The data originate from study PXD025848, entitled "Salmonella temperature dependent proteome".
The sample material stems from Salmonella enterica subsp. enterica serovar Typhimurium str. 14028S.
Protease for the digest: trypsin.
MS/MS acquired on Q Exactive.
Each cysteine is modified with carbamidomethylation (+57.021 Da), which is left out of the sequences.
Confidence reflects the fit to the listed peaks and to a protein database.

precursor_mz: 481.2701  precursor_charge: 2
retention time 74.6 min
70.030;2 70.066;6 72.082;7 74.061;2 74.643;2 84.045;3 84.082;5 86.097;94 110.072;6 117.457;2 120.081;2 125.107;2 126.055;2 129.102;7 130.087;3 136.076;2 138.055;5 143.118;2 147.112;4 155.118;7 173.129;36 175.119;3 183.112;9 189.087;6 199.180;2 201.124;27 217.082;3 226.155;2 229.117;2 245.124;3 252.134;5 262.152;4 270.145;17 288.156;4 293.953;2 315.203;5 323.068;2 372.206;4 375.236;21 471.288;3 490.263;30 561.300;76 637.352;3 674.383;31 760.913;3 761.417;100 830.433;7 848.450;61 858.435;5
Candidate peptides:
1. LSSLADLSR (confident, 99%)
Modified residues: none
Chemical formula: C40H72N12O15
Calculated monoisotopic mass: 960.5240 Da
Explained intensity: 83%
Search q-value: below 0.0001
Neutral mass: 960.526 Da
Fragment ions: y1 (175.119), y2 (262.152), y3 (375.236), y4 (490.263), y5 (561.300), y6 (674.383), y7 (761.417), y8 (848.450), b2 (201.124), b3 (288.156), y2-17 (245.124), y7-18(2+) (372.206), y8-18 (830.433), b2-18 (183.112), b3-18 (270.145), a2 (173.129), internal DL (229.117), immonium L/I (86.097)